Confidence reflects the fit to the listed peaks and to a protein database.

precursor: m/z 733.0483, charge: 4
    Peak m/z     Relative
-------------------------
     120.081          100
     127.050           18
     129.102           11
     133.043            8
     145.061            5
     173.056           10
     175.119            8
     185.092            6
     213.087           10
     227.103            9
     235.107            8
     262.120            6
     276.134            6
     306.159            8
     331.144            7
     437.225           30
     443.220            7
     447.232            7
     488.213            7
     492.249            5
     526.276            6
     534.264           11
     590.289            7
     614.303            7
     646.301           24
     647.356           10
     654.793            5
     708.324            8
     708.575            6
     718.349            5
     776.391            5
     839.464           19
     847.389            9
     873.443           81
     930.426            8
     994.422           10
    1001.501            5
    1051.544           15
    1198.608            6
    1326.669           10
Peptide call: GDFNGQM(+15.99)HETTEDC(+57.02)PSIM(+15.99)EQFHMR
Confidence: 90%
Mods: oxidation on M7, carbamidomethylation on C14 and oxidation on M18
Mass error: +2.4 ppm
Bond coverage: 9 of 23
Protein match: Gamma-crystallin S (CRYGS, P06504)
Taxon: Bos taurus
Neutral mass: 2928.164 Da
Stretches of unproven order: G1-D2, F3-C14, P15-I17
Matched peaks: 120.081 [imm(F)] | 133.043 [imm(C(cam))] | 145.061 [a(2)] | 173.056 [b(2)] | 175.119 [y(1)] | 306.159 [y(2)] | 443.220 [y(3)] | 590.289 [y(4)] | 614.303 [y(10)-CH4SO++] | 646.301 [y(10)++] | 718.349 [y(5)] | 847.389 [y(6)] | 930.426 [y(7)-CH4SO] | 994.422 [y(7)]

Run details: Sample species: Bos taurus. Experimental condition: material: lens cortex (laser capture microdissected). Protease: trypsin. Instrument used: Q Exactive Plus. Fragmentation used: HCD.